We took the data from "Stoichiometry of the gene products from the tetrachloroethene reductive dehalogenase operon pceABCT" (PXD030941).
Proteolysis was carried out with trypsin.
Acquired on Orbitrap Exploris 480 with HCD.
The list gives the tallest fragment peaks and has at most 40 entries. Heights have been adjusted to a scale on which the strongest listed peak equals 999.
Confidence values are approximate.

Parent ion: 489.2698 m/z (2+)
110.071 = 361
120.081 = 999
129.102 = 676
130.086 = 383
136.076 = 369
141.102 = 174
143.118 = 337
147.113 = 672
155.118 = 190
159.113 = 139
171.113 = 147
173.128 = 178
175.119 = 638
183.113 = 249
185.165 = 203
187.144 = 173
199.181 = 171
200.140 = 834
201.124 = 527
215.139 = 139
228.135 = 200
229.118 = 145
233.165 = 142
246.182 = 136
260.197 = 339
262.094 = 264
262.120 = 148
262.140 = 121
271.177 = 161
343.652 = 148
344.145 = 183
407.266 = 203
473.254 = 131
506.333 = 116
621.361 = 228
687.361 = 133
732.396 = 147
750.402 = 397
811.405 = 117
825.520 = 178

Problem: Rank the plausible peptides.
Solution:
#1 NLEDVFLK - 0.99

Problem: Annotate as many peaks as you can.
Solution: {"120.081": "immonium F", "200.140": "a2+", "129.102": "y1-H2O+", "147.113": "y1+", "750.402": "y6+", "130.086": "y1-NH3+", "260.197": "y2+", "621.361": "y5+", "407.266": "y3+", "228.135": "b2+", "344.145": "internal EDV", "732.396": "y6-H2O+", "506.333": "y4+"}

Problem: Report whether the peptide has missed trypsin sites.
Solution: Zero.

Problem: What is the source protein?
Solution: ATP-binding cassette domain-containing protein (GQ588_08445, A0A857DH51), residues 301 to 308; the same sequence is also encoded elsewhere (other genes: 1).

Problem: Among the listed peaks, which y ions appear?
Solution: y1, y2, y3, y4, y5 and y6.

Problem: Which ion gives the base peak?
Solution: m/z 120.081 represents immonium F, namely the immonium ion of phenylalanine.